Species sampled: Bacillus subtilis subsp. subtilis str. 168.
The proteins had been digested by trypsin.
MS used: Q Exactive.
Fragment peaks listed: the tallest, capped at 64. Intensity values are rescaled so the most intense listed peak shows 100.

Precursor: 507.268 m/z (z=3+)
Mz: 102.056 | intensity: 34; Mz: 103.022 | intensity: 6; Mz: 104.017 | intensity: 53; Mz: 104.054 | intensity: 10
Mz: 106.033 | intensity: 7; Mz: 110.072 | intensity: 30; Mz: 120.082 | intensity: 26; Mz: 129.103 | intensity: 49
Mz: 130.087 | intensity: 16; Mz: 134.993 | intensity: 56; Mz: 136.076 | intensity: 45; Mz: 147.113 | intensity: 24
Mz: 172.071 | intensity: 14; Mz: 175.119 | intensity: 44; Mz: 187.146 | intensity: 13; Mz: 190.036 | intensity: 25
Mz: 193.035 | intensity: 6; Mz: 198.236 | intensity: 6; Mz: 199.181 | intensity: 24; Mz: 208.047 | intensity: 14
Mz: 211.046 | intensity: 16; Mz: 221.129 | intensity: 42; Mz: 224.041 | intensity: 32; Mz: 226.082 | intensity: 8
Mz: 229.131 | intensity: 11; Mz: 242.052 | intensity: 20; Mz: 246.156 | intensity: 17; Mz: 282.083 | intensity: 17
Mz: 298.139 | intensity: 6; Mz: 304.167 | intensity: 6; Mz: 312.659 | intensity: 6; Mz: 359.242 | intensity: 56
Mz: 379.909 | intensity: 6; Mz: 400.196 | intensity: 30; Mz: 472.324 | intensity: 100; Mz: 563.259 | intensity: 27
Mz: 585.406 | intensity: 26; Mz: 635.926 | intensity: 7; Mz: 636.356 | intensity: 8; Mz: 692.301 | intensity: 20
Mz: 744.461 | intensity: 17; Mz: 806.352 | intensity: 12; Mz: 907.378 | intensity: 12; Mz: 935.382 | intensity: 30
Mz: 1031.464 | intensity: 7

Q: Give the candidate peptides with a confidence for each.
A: RNEYENELLIAR
Probability correct: 99%

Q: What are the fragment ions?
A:
102.06	immonium E
136.08	immonium Y
175.12	y1
229.13	y2-NH3
246.16	y2
359.24	y3
400.20	b3
472.32	y4
563.26	b4
585.41	y5
692.30	b5
806.35	b6
935.38	b7